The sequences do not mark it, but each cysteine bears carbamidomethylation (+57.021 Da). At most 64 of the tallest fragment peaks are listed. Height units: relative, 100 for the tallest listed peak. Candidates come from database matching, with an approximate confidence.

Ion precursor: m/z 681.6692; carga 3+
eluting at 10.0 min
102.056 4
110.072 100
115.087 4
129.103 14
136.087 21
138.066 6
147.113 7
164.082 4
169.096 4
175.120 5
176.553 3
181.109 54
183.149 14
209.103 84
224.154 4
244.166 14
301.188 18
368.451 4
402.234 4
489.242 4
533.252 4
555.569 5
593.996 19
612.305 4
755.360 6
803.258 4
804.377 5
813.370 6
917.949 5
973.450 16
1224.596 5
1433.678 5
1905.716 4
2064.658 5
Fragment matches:
147.113 → y(1)
244.166 → y(2)
301.188 → y(3)
402.234 → y(4)
973.450 → y(9)
612.305 → y(11)(2+)
755.360 → y(14)(2+)
917.949 → y(17)(2+)
209.103 → b(2)
129.103 → y(1)-H2O
181.109 → a(2)
169.096 → internal AP
110.072 → imm(H)
Possible sequences: {"HAPIN[Deamidated]SAQHLDNVDQTGPK": 0.75, "HAPINSAQ[Deamidated]HLDNVDQTGPK": 0.15}
Taxon: Homo sapiens

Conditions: The biological material was derived from Homo sapiens. Conditions of this sample: strain: HUVEC (primary human umbilical vein endothelial cells); material: endothelial cells; treatment: interleukin 1-beta; extract: nuclear protein fraction; method: label-free DDA, Q Exactive. The peptides result from digestion with trypsin. Precursor fragmentation: HCD.